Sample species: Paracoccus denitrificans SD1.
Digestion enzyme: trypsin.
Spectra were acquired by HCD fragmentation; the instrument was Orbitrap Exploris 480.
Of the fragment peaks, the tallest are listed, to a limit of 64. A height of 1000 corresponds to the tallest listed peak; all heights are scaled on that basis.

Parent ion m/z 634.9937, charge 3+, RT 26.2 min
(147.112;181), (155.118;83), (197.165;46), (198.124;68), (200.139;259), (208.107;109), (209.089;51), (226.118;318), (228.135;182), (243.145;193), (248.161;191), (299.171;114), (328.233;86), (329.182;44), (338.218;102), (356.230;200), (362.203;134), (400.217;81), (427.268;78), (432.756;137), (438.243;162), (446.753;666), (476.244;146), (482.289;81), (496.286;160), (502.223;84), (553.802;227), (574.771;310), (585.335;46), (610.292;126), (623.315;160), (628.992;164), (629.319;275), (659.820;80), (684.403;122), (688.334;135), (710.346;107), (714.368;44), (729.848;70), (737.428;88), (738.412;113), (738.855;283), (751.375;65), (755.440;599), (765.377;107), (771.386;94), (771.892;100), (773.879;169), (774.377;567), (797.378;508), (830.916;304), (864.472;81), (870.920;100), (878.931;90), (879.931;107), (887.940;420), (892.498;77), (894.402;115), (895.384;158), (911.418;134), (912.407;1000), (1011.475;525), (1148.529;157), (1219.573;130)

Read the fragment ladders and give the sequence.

Precursor: m/z 634.9937; charge: 3+; neutral mass: 1901.959 Da.

y series, C-terminal end first, starting from the mass of water plus a proton (19.018):
y1 147.112: +128.094 = K
y2 248.161: +101.049 = T
y3 362.203: +114.042 = N
y4 476.244: +114.041 = N
y5 623.315: +147.071 = F
y6 710.346: +87.031 = S
y7 797.378: +87.032 = S
y8 912.407: +115.029 = possibly D
y9 1011.475: +99.068 = V
y10 1148.529: +137.054 = H
y11 1219.573: +71.044 = A
End of the y ladder to MH+: 683.39 = residues left unassigned

b ladder, read from the N-terminal end, beginning with a proton (1.007):
b2 243.145: +242.138 = maybe E + L/I, or K + N; order not shown
b3 356.230: +113.085 = L/I
b4 427.268: +71.038 = A
b6 585.335: +158.067 = maybe A + S, or G + T; order not shown
b7 684.403: +99.068 = V
b8 755.440: +71.037 = A
b9 892.498: +137.058 = H

Result: (242.138 Da)LA(158.067 Da)VAHV(115.029 Da)SSFNNTK, incomplete where a mass is shown. Read L as L or I.

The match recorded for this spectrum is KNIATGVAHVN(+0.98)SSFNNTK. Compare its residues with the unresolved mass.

242.138 = KN (calculated 242.138)
158.067 = TG (calculated 158.069)
115.029 = N(+0.98) (calculated 115.027)
Whole peptide: calculated 1901.960 Da, measured 1901.959.

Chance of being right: 0.99
Ion assignments: 912.407 is y8, 446.753 is b9++, 755.440 is b8, 774.377 is y15++, 1011.475 is y9, 797.378 is y7, 887.940 is y17++, 226.118 is b2-NH3, 574.771 is y10++, 830.916 is y16++, 738.855 is y14++, 629.319 is precursor-NH3+++, 200.139 is internal NI-CO, 553.802 is b11++, 356.230 is b3, 243.145 is b2, 248.161 is y2, 228.135 is internal NI, 147.112 is y1, 628.992 is precursor-H2O+++, 438.243 is b9-NH3++, 496.286 is b10++, 623.315 is y5, 895.384 is y8-NH3, 1148.529 is y10, 476.244 is y4, 688.334 is y13++, 362.203 is y3, 1219.573 is y11, 610.292 is y11++, 684.403 is b7, 894.402 is y8-H2O, 299.171 is internal NIA, 738.412 is b8-NH3, 765.377 is y15-H2O++, 710.346 is y6, 338.218 is b3-H2O, 771.892 is b15++ 13C, 771.386 is b15++, 878.931 is b17++, 737.428 is b8-H2O, 328.233 is a3, 400.217 is internal NIAT, 659.820 is y12++, 427.268 is b4, 892.498 is b9, 729.848 is y14-H2O++, 585.335 is b6, 329.182 is internal ATGV, 714.368 is b14++